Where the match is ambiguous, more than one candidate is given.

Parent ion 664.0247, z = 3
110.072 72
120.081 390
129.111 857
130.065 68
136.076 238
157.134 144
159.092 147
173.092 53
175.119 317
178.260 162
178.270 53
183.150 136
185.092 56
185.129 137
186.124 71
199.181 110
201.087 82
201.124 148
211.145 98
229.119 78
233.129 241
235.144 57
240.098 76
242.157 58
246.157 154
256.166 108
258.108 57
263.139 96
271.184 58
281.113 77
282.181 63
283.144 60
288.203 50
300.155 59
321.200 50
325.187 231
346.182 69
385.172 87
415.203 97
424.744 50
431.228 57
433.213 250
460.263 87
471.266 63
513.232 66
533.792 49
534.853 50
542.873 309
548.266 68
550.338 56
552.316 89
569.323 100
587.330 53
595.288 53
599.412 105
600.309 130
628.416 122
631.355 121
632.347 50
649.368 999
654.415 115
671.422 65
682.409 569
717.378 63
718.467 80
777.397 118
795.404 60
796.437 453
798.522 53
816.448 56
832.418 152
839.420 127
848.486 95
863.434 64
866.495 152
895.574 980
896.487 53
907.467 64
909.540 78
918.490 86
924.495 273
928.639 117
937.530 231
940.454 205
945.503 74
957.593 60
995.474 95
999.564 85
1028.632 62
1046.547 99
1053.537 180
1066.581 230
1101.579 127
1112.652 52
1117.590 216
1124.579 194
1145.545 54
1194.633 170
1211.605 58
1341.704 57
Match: AIRPMLPSAEQFPYTLR 99%
Molecular formula: C91H144N24O24S
Calculated mass: 1989.0506 Da
Explained intensity: 47%
Backbone bonds with an ion: 12 of 16
Source protein: Polyribonucleotide nucleotidyltransferase (pnp, Q2KE00)
Taxon: Rhizobium etli
Precursor neutral mass: 1989.052 Da
Order not shown by the fragments: A1-I2, R3-M5, Y14-T15
Fragment assignments:
120.081: imm. F
136.076: imm. Y
157.134: a2
173.092: int(AE-CO)
175.119: y1
183.150: int(LP-CO)
185.092: int(PS)
185.129: b2
186.124: y3-H2O++
201.087: int(AE)
211.145: int(LP)
240.098: int(EQ-H2O)
258.108: int(EQ)
288.203: y2
325.187: y5++
385.172: int(PSAE)
424.744: b8-H2O++
460.263: b9-H2O++
513.232: int(PSAEQ)
533.792: b10++
552.316: y4
569.323: b5
631.355: y5-H2O
632.347: y5-NH3
649.368: y5
654.415: a6
682.409: b6
796.437: y6
848.486: b8-H2O
866.495: b8
907.467: y7-NH3
909.540: a9
924.495: y7
937.530: b9
1053.537: y8
1066.581: b10
1124.579: y9
1194.633: b11
1211.605: y10
1341.704: b12

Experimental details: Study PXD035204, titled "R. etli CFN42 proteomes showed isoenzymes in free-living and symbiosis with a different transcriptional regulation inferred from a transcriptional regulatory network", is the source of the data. The sample originates from Rhizobium etli CFN 42. Conditions of this sample: strain: CFN42; material: free-living cells; setting: free-living culture; time: 6 h growth; medium: minimal medium with ammonium chloride and succinate. Enzymatic digestion was performed using trypsin. Mass spectrometer LTQ, fragmentation HCD.